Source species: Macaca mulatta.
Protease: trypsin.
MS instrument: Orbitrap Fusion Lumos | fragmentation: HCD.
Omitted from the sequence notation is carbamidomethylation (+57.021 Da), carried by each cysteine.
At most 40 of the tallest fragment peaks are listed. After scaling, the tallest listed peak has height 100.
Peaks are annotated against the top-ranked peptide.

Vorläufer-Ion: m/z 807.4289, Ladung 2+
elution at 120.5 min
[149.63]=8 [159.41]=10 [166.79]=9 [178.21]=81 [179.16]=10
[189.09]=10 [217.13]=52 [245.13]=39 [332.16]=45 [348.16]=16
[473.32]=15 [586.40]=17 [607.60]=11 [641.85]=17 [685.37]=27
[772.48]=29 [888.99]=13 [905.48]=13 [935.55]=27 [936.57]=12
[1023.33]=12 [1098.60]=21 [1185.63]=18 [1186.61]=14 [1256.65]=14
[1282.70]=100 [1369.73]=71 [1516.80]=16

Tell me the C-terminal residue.
K, that is, lysine.

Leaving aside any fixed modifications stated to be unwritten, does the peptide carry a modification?
None to report.

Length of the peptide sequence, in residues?
Its length is 13 residues.

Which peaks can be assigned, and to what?
473.32  y4
586.40  y5
772.48  y6
935.55  y7
1098.60  y8
1185.63  y9
1282.70  y10
641.85  y10(2+)
1369.73  y11
685.37  y11(2+)
1516.80  y12
245.13  b2
332.16  b3
217.13  a2
348.16  internal PSY

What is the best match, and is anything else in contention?
#1 PFSPSYYWIGIRK - near certain

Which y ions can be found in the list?
y4, y5, y6, y7, y8, y9, y10, y11 and y12.

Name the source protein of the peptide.
L-selectin (SELL, Q95198), residues 81 to 93 (other genes whose proteins hold it: 1).

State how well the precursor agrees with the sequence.
We calculate m/z 807.4274, so the error is +1.9 ppm.